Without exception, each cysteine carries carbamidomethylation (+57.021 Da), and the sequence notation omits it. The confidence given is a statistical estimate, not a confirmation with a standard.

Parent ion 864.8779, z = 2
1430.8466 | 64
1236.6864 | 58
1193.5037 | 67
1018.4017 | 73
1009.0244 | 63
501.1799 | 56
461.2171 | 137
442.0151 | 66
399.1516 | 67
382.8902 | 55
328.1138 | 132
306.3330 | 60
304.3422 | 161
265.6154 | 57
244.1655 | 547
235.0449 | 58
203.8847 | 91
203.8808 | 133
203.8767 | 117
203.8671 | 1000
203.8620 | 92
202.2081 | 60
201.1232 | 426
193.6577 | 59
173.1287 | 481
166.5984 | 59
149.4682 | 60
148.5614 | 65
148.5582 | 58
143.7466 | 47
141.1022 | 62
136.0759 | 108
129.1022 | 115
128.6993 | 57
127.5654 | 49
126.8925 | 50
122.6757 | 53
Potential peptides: {"TVAPDDIYCM[+15.9949]TSDPK": 0.60, "something unlisted": 0.40}
Precursor neutral mass: 1727.741 Da
Fragment ions: 129.1022 = y1-H2O, 136.0759 = immonium Y, 173.1287 = a2, 201.1232 = b2, 244.1655 = y2, 328.1138 = internal PDD, 399.1516 = internal APDD

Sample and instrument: Digestion of the proteins employed trypsin. Instrument = Q Exactive.